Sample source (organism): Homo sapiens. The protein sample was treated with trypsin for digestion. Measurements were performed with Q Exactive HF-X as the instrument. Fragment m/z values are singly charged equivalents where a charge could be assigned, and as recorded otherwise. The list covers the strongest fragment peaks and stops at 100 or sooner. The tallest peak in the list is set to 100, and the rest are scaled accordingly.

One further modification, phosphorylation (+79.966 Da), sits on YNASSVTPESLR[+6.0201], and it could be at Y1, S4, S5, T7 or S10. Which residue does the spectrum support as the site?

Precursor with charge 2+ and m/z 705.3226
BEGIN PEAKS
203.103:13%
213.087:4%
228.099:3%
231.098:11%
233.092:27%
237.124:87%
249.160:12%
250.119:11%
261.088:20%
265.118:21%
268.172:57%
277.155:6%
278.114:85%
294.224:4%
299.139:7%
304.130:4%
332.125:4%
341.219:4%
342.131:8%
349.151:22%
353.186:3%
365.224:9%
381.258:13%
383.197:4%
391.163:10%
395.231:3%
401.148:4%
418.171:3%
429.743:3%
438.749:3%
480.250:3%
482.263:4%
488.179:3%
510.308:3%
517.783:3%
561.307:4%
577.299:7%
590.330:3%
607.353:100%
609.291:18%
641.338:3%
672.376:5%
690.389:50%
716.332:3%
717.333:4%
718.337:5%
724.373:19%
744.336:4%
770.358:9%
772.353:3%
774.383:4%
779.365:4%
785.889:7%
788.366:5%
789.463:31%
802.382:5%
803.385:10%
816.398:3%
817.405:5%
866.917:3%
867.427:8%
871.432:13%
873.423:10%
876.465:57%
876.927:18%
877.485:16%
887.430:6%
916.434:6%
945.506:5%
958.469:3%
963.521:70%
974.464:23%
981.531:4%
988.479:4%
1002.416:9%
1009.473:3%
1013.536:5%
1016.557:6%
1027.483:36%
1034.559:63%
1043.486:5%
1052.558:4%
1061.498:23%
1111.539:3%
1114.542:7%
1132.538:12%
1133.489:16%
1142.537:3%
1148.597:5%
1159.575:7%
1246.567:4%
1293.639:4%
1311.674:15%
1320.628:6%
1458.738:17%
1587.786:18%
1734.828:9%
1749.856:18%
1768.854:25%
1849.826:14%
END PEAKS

y6 at 788.366 and y7 at 887.430 will fit T7 but will not fit S5. Take y6 at 788.366, y7 at 887.430 and y8 at 974.464: this evidence fits T7 and not S4. The site that agrees with y3 at 381.258 and y5 at 607.353 is T7 and not S10. The site turns out to be T7: YNASSVT[+79.9663]PESLR[+6.0201].

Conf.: 0.99
Fragment ions: 294.224 [y2], 381.258 [y3], 607.353 [y5], 788.366 [y6], 887.430 [y7], 974.464 [y8], 1061.498 [y9], 1132.538 [y10], 1246.567 [y11], 278.114 [b2], 349.151 [b3], 590.330 [y5-NH3], 690.389 [y6-H3PO4], 770.358 [y6-H2O], 789.463 [y7-H3PO4], 395.231 [y7-H3PO4++], 438.749 [y8-H3PO4++], 963.521 [y9-H3PO4], 1043.486 [y9-H2O], 482.263 [y9-H3PO4++], 1034.559 [y10-H3PO4], 517.783 [y10-H3PO4++], 1148.597 [y11-H3PO4], 261.088 [b2-NH3], 332.125 [b3-NH3], 418.171 [b4-H2O], 802.382 [b8-H3PO4], 250.119 [a2]